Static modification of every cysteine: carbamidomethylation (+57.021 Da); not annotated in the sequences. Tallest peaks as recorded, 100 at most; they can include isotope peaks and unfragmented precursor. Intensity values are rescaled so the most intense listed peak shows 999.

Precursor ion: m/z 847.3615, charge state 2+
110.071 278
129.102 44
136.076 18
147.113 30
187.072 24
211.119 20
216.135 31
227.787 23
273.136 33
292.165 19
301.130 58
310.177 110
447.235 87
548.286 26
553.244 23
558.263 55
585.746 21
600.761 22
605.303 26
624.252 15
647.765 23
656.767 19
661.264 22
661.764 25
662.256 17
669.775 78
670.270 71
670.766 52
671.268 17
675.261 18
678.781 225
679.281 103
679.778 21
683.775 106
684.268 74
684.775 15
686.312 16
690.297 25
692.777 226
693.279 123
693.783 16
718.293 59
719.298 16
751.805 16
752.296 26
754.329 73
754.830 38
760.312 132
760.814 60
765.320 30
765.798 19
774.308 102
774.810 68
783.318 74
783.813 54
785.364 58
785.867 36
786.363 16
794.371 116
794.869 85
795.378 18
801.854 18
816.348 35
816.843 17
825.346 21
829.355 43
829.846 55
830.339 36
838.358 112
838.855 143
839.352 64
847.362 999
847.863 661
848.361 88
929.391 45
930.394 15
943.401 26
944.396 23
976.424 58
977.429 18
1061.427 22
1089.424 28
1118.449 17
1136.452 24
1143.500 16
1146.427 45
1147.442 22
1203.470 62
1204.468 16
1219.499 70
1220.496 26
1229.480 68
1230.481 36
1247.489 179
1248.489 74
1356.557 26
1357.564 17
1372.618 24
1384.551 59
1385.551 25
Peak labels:
147.113: y1 +K
310.177: y2 +Y
447.235: y3 +H
548.286: y4 +T
605.303: y5 +G
976.424: y8 +PNC
1136.452: y9 +C
754.329: y12²⁺ +SQR
187.072: b2 +GE
558.263: b5 +SQR
718.293: b6 +C
929.391: b8 +PN
1089.424: b9 +C
1247.489: b11 +GT
624.252: b11²⁺
1384.551: b12 +H
692.777: b12²⁺
774.308: b13²⁺ +Y
129.102: y1-H2O
292.165: y2-H2O
1118.449: y9-H2O
1229.480: b11-H2O
683.775: b12-H2O²⁺
765.798: b13-NH3²⁺
690.297: a6
1061.427: a9
1219.499: a11
1356.557: a12
838.358: precursor-H2O²⁺
838.855: precursor-NH3²⁺
847.362: precursor²⁺
273.136: int(HY-CO)
301.130: int(HY)
110.071: immonium H
136.076: immonium Y
693.279: b12²⁺+i
693.783: b12²⁺+2i
719.298: b6+i
754.830: y12²⁺+i
774.810: b13²⁺+i
839.352: precursor-NH3²⁺+i
847.863: precursor²⁺+i
848.361: precursor²⁺+2i
930.394: b8+i
977.429: y8+i
1220.496: a11+i
1230.481: b11-H2O+i
1248.489: b11+i
1357.564: a12+i
1385.551: b12+i
Sequences that fit:
  GESQRCPNCGTHYK (99%)
Modifications: only the fixed ones
Calculated monoisotopic mass: 1692.7097 Da
Error: -0.7 ppm
Explained intensity: 68%
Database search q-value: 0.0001
Precursor neutral mass: 1692.708 Da

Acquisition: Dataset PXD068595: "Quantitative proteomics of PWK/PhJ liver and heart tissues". This one is from Mus musculus. Sample details: strain: PWK/PhJ; material: heart. Enzymatic digestion was performed using trypsin. Tandem mass spectra were obtained on Orbitrap Exploris 480 by means of HCD fragmentation.